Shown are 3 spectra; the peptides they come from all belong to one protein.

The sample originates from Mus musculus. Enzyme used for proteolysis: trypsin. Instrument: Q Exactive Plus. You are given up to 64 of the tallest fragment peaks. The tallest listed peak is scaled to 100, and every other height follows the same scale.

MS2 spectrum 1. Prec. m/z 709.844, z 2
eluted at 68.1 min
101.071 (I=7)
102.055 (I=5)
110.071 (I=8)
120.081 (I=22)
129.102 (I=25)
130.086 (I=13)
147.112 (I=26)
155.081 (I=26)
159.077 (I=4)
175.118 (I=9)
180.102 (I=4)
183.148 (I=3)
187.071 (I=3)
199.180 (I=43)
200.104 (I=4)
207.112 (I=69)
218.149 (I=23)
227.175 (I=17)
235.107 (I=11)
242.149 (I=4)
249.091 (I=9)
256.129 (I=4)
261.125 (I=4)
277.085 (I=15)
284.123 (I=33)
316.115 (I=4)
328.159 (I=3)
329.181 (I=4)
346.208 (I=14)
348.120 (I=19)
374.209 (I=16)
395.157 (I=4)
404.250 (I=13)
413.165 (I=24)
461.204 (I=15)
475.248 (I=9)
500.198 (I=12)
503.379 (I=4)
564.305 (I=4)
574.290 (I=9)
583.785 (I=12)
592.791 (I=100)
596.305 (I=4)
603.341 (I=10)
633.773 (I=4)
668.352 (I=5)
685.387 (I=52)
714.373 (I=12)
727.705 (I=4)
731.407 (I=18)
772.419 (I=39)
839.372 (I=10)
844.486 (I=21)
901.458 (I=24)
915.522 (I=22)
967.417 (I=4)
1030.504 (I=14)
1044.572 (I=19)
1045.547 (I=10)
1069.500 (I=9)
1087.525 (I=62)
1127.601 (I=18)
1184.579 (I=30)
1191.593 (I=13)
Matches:
1. SFPGEESPIEQAK: 99%
Fragment matches:
147.112  y1
218.149  y2
346.208  y3
475.248  y4
685.387  y6
772.419  y7
901.458  y8
1030.504  y9
1087.525  y10
1184.579  y11
592.791  y11++
235.107  b2
129.102  y1-H2O
130.086  y1-NH3
329.181  y3-NH3
583.785  y11-H2O++
207.112  a2
155.081  PG internal
159.077  GE-CO internal
187.071  GE internal
200.104  QA internal
284.123  PGE internal
316.115  GEE internal
413.165  PGEE internal
500.198  PGEES internal
101.071  immonium Q
102.055  immonium E
120.081  immonium F

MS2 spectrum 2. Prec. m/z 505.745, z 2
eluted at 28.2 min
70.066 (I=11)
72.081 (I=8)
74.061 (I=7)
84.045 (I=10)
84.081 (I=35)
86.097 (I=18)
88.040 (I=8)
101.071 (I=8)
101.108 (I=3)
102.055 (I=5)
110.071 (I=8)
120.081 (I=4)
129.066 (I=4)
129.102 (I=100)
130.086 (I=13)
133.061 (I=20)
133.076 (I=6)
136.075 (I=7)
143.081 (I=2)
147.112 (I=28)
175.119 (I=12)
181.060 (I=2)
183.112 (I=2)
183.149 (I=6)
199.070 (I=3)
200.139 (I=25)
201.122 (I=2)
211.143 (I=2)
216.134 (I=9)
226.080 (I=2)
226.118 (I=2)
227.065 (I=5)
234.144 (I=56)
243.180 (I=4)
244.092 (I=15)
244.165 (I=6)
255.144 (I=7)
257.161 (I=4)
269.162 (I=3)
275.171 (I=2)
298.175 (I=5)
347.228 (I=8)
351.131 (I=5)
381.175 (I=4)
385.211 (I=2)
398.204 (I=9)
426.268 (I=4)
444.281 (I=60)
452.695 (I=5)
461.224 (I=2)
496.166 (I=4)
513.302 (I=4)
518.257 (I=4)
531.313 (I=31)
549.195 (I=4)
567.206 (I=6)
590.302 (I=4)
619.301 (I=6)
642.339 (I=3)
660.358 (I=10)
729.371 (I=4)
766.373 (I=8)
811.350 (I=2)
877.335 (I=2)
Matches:
1. AKC[Trioxidation]ESPLSK: 90%
Fragment matches:
147.112  y1
234.144  y2
347.228  y3
444.281  y4
531.313  y5
660.358  y6
811.350  y7
200.139  b2
351.131  b3
567.206  b5
129.102  y1-H2O
130.086  y1-NH3
216.134  y2-H2O
426.268  y4-H2O
513.302  y5-H2O
642.339  y6-H2O
461.224  y8-H2O++
183.112  b2-NH3
549.195  b5-H2O
183.149  PL-CO internal
201.122  LS internal
211.143  PL internal
298.175  SPL internal
496.166  KC[Trioxidation]ES internal
70.066  immonium P
84.045  immonium E-H2O
84.081  immonium K-NH3
86.097  immonium L/I
101.108  immonium K
102.055  immonium E

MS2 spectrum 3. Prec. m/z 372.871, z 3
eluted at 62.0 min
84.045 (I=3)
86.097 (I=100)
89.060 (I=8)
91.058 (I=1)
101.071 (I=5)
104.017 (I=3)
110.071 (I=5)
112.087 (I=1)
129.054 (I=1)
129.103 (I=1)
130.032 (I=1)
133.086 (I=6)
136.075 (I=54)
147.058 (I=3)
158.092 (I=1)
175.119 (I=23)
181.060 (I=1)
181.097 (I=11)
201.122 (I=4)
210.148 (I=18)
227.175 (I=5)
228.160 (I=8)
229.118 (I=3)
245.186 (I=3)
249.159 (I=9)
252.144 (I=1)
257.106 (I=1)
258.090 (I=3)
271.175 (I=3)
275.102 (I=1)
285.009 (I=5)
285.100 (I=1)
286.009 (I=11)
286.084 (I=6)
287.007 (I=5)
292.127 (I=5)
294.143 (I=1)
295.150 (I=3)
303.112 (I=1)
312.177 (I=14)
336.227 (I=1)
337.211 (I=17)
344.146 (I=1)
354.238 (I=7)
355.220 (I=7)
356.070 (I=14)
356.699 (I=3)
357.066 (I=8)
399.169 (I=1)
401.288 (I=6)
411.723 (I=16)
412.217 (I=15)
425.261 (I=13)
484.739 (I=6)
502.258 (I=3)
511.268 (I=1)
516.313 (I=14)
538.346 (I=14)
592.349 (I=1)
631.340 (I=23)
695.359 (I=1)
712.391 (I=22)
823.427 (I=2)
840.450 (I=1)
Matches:
1. LYQC[Propionamide]LLHR: 90%
Fragment matches:
175.119  y1
312.177  y2
425.261  y3
538.346  y4
712.391  y5
356.699  y5++
840.450  y6
502.258  y7++
158.092  y1-NH3
295.150  y2-NH3
695.359  y5-NH3
823.427  y6-NH3
412.217  y6-NH3++
249.159  a2
227.175  LL internal
292.127  YQ internal
303.112  QC[Propionamide] internal
84.045  immonium Q-NH3
86.097  immonium L/I
101.071  immonium Q
110.071  immonium H
112.087  immonium R-NH3
136.075  immonium Y

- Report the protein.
  X-ray repair cross-complementing protein 5 (Xrcc5, P27641).

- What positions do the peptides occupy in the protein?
  SFPGEESPIEQAK (23-35), LYQCLLHR (490-497), AKCESPLSK (524-532).

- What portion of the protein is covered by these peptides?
  Together they cover 30 out of 732 residues (4%).